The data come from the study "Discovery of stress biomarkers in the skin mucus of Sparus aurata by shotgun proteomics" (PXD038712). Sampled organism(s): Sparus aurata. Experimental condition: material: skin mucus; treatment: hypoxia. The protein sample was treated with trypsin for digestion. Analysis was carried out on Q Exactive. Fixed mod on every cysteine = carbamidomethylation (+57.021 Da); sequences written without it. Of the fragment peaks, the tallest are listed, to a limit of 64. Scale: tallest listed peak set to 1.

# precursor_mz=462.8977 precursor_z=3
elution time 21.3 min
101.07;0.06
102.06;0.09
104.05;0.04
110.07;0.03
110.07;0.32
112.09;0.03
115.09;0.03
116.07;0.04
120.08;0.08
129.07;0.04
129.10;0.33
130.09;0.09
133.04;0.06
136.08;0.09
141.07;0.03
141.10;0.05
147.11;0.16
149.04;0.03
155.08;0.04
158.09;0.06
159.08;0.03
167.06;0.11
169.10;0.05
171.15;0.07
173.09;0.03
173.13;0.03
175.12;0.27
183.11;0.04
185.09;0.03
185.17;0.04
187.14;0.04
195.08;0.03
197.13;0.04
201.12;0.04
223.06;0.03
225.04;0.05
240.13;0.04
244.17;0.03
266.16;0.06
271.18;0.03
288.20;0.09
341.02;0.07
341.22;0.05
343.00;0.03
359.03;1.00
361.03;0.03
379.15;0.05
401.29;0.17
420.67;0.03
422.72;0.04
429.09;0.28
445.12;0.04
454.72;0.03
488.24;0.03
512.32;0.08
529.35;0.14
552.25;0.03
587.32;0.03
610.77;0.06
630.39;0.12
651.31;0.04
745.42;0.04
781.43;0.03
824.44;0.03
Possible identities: {"HKTDCDTQLIR": "secure"}
Modified residues: only the fixed ones; Chemical formula: C56H95N19O20S; Intensity explained: 30%; Backbone bonds with an ion: 7 of 10; Protein's organism: Sparus aurata
Ion assignments: imm(H) 110.07, y1 175.12, y3 401.29, y4 529.35, y5 630.39, y2 288.20, y4-NH3 512.32, imm(C(cam)) 133.04, imm(Q) 101.07, b2 266.16, y1-NH3 158.09, b6²⁺ 379.15, y6 745.42, b7-H2O²⁺ 420.67, y2-NH3 271.18, imm(R-NH3) 112.09